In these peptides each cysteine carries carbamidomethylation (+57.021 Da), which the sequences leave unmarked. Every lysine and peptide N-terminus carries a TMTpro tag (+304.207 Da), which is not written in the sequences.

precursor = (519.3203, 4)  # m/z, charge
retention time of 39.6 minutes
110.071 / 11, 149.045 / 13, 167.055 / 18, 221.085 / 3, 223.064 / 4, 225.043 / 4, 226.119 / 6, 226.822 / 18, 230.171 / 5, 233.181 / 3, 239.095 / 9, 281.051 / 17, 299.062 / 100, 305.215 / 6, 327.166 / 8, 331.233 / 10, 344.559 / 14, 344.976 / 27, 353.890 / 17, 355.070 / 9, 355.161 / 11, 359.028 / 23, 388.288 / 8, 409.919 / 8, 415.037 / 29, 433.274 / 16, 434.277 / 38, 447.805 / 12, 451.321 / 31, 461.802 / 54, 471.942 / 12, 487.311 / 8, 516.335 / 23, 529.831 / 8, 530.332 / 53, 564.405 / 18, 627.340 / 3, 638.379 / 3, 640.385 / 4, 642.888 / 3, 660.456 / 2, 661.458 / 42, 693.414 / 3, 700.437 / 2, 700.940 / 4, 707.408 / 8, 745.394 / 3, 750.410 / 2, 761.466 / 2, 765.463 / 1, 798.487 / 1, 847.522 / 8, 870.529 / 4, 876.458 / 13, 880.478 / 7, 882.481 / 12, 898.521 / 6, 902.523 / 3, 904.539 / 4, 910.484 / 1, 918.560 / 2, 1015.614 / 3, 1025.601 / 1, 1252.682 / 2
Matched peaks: 451.32 [y1 +K], 564.41 [y2 +L], 661.46 [y3 +P], 331.23 [y3 2+], 847.52 [y5 +GE], 918.56 [y6 +A], 1015.61 [y7 +P], 461.80 [b3 2+ +GQK], 530.33 [b4 2+ +H], 353.89 [b4 3+], 409.92 [b6 3+ +PA], 642.89 [b7 2+ +G], 707.41 [b8 2+ +E], 471.94 [b8 3+], 226.12 [int PAG], 355.16 [int PAGE], 110.07 [Imm-H], 305.22 [tag ion]
Peptide: GQKHPAGEPLK, secure, 99%
Modifications: only the fixed ones; Monoisotopic mass: 2073.2516 Da; Mass error: +0.2 ppm; Bond coverage: 8 of 10; Residues whose order the peaks leave open: G1-K3

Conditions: Proteins were subjected to digestion with trypsin. Spectra were acquired on Orbitrap Fusion Lumos.